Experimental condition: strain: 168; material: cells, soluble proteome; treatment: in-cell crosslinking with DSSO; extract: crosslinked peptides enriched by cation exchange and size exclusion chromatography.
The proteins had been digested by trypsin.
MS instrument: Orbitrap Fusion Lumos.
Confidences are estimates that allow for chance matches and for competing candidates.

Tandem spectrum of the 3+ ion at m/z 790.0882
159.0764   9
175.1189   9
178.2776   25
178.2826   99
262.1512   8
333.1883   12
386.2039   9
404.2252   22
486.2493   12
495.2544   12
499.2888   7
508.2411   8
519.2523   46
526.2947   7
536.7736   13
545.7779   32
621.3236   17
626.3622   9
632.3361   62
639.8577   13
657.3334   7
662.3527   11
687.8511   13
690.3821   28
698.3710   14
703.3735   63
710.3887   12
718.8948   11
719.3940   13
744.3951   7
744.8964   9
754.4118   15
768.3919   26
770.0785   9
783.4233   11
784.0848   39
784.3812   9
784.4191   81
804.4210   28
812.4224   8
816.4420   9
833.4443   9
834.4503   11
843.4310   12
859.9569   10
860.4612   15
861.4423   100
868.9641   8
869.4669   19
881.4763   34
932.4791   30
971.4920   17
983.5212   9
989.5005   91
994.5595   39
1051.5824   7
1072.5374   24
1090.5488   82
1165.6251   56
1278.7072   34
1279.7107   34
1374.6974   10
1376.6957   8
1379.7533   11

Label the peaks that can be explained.
ion	m/z
y1	175.12
y2	262.15
y3	333.19
y4	404.23
y5	519.25
y6	632.34
y7	703.37
y8	804.42
y9	861.44
y10	932.48
y11	989.50
y11²⁺	495.25
y12	1090.55
y12²⁺	545.78
y16	1374.70
y16²⁺	687.85
y17²⁺	744.40
b4	508.24
b5	621.32
b6	768.39
b7	881.48
b8	994.56
b9	1051.58
b9²⁺	526.29
b11	1165.63
b12	1278.71
b12²⁺	639.86
b13	1379.75
b13²⁺	690.38
b14²⁺	718.89
b15²⁺	754.41
b17²⁺	833.44
b18²⁺	868.96
y9-H2O	843.43
y11-H2O	971.49
y11-H2O²⁺	486.25
y12-H2O	1072.54
y12-H2O²⁺	536.77
b18-H2O²⁺	859.96
precursor-H2O³⁺	784.08
precursor-NH3³⁺	784.42
internal TG	159.08
b14²⁺+i	719.39
y17²⁺+i	744.90
b18-H2O²⁺+i	860.46
b12+i	1279.71

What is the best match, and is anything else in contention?
KTYDLFIIGGGITGAGTALDAASR
P(correct): 99%

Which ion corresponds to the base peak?
The ion at m/z 861.4423 is y9, corresponding to the last 9 residues (GTALDAASR), charge 1+.